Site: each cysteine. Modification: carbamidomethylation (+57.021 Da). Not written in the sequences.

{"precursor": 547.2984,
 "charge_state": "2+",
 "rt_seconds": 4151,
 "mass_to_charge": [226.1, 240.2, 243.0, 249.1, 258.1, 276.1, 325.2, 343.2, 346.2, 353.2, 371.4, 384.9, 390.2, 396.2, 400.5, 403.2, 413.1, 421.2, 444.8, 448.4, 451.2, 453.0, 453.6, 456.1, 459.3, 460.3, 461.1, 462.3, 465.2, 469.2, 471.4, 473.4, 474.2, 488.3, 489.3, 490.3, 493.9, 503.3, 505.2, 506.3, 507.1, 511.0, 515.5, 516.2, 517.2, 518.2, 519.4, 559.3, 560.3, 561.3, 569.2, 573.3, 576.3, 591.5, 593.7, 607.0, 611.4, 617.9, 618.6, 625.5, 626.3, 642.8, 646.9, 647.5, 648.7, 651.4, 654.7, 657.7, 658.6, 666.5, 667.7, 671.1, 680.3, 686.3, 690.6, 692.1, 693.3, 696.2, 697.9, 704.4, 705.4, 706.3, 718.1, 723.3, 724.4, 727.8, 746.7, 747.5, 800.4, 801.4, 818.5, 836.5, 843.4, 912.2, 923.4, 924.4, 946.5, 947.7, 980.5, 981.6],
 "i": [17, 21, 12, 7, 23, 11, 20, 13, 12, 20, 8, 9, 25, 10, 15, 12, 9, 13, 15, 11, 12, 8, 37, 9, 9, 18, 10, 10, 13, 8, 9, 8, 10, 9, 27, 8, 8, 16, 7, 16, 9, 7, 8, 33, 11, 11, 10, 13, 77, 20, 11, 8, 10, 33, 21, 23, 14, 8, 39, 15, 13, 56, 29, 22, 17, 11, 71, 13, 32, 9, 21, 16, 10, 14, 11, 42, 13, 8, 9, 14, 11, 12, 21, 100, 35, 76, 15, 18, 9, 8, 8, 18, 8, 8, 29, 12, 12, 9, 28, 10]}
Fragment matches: 276.1 y2, 390.2 y3, 503.3 y4, 560.3 y5, 723.3 y6, 836.5 y7, 923.4 y8, 980.5 y9, 258.1 b3, 704.4 b7, 946.5 b9, 706.3 y6-NH3, 240.2 b3-H2O, 353.2 b4-H2O, 516.2 b5-H2O, 573.3 b6-H2O, 686.3 b7-H2O, 800.4 b8-H2O, 343.2 a4, 517.2 b5-H2O isotope, 561.3 y5 isotope, 724.4 y6 isotope, 924.4 y8 isotope, 981.6 y9 isotope
Sequence: IGSLYGLNKE (0.99)
Molecular formula: C49H80N12O16 | Calculated monoisotopic mass: 1092.5815 Da | Precursor mass error: +0.7 ppm | Bonds covered: 9 of 9 | Observed mass: 1092.582 Da | Order not shown by the fragments: none

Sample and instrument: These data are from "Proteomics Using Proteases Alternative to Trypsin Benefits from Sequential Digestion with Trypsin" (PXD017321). The sample under study is from Schizosaccharomyces pombe OY26. Spectra were acquired by CID fragmentation; the instrument was LTQ Orbitrap Elite. Fragment m/z values are accurate only to about 0.5.